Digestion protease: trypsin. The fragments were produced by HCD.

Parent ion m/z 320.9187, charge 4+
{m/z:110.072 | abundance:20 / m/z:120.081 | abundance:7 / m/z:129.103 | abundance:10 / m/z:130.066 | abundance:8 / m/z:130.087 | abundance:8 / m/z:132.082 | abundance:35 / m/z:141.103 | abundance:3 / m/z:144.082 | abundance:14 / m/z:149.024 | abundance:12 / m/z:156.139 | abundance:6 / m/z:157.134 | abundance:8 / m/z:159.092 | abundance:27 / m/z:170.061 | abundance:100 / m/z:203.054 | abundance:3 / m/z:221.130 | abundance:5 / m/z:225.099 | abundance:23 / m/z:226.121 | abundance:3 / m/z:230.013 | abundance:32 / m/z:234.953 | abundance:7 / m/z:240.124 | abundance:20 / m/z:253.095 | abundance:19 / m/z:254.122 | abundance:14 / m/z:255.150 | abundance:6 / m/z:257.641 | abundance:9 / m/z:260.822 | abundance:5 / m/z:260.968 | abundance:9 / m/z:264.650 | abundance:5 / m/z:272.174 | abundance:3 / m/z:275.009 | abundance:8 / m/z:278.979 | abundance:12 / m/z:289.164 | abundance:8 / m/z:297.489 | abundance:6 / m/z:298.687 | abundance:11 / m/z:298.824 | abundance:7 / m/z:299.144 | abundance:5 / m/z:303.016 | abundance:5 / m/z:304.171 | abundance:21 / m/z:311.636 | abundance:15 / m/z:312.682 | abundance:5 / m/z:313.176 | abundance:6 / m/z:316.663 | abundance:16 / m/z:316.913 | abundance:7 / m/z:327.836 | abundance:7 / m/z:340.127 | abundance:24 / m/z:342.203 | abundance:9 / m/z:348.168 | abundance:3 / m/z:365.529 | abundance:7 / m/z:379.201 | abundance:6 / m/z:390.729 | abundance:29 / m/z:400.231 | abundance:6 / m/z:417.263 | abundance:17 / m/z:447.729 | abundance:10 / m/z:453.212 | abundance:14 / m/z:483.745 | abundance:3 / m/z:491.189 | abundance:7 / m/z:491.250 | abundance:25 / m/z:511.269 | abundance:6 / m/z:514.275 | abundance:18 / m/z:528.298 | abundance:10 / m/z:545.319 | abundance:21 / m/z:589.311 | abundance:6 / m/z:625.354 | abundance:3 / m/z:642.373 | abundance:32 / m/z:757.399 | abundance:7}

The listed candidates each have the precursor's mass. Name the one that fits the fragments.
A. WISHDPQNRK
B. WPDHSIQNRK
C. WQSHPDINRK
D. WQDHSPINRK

Choice A, WISHDPQNRK.

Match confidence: high
Matched peaks:
* 642.373 = y5
* 159.092 = immonium W
* 491.250 = y8^2+
* 340.127 = int(SHD)
* 545.319 = y4
* 110.072 = immonium H
* 417.263 = y3
* 316.663 = parent-NH3^4+
* 453.212 = int(ISHD)
* 447.729 = y7^2+
* 129.103 = y1-H2O
* 528.298 = y4-NH3
* 130.087 = y1-NH3
* 327.836 = y8^3+
* 757.399 = y6
* 365.529 = y9^3+
* 316.913 = parent-NH3^4+ 13C
* 298.824 = y7^3+
* 313.176 = y5-NH3^2+
* 400.231 = y3-NH3
* 379.201 = y6^2+
* 264.650 = y4-NH3^2+
* 272.174 = a2